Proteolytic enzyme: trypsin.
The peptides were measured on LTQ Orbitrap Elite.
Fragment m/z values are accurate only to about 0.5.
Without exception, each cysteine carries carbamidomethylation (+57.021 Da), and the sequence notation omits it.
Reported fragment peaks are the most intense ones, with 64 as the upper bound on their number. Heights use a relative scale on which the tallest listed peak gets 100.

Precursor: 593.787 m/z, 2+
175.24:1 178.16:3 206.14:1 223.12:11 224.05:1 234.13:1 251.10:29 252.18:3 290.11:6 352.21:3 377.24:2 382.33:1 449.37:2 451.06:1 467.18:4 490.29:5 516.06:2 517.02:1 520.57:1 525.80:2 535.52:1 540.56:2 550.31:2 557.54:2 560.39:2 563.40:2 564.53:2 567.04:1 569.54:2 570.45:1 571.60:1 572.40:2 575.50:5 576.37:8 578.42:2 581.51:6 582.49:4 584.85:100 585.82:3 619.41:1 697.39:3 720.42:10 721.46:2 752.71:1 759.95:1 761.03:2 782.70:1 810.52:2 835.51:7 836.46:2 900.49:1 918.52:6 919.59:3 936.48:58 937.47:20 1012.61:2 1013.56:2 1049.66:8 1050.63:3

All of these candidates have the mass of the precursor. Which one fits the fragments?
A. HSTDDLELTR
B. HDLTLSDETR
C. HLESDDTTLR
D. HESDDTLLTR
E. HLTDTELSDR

E, namely HLTDTELSDR. Matches among the b and y ions: 3 for A, 7 for B, 10 for C, 3 for D and 16 for E.

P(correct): 0.99
Explained peaks: 223.12 is a2; 251.10 is b2; 290.11 is y2; 352.21 is b3; 467.18 is b4; 490.29 is y4; 584.85 is precursor-H2O 2+; 697.39 is b6; 720.42 is y6; 721.46 is y6 M+1; 835.51 is y7; 836.46 is y7 M+1; 918.52 is y8-H2O; 919.59 is y8-H2O M+1; 936.48 is y8; 937.47 is y8 M+1; 1049.66 is y9; 1050.63 is y9 M+1